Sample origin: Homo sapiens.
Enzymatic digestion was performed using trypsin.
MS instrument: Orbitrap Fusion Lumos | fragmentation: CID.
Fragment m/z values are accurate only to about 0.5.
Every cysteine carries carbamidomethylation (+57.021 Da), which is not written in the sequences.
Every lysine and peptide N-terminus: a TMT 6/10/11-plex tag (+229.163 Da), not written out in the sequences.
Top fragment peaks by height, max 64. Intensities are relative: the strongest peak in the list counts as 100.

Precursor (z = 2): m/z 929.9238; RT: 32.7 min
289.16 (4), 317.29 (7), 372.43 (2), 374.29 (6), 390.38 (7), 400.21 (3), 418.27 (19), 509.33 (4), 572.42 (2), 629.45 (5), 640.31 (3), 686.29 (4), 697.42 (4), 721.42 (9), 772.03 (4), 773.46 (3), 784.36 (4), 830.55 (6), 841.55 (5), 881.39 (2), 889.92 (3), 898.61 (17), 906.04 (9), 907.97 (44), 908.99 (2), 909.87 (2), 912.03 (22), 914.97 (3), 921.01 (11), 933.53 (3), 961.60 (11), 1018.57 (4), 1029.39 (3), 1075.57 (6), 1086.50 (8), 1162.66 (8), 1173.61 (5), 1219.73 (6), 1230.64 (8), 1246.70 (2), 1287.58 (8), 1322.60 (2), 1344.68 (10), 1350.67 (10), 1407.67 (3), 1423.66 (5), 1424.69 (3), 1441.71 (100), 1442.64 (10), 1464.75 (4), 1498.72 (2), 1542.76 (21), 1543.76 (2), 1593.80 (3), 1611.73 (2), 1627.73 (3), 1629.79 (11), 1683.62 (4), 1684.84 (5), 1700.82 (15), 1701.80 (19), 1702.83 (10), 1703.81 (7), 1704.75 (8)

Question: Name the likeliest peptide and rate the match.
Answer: STPGGGSGMGGSGMGGYGR
Match confidence: 0.99

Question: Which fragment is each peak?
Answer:
y5: 509.33
y6: 640.31
y7: 697.42
y8: 784.36
y9: 841.55
y10: 898.61
y11: 1029.39
y12: 1086.50
y13: 1173.61
y14: 1230.64
y15: 1287.58
y16: 1344.68
y17: 1441.71
y17 2+: 721.42
y18: 1542.76
y18 2+: 772.03
b1: 317.29
b2: 418.27
b4: 572.42
b5: 629.45
b7: 773.46
b8: 830.55
b9: 961.60
b10: 1018.57
b11: 1075.57
b12: 1162.66
b13: 1219.73
b14: 1350.67
b15: 1407.67
b16: 1464.75
b17: 1627.73
b18: 1684.84
y10-NH3: 881.39
y17-H2O: 1423.66
b2-H2O: 400.21
a2: 390.38
a9: 933.53
p-H2O 2+: 921.01
y17 iso1: 1442.64
y18 iso1: 1543.76

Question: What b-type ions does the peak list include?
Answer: b1, b2, b4, b5, b7, b8, b9, b10, b11, b12, b13, b14, b15, b16, b17 and b18.

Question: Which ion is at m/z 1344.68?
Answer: m/z 1344.68, ion y16, the last 16 residues (GGGSGMGGSGMGGYGR), charge 1+.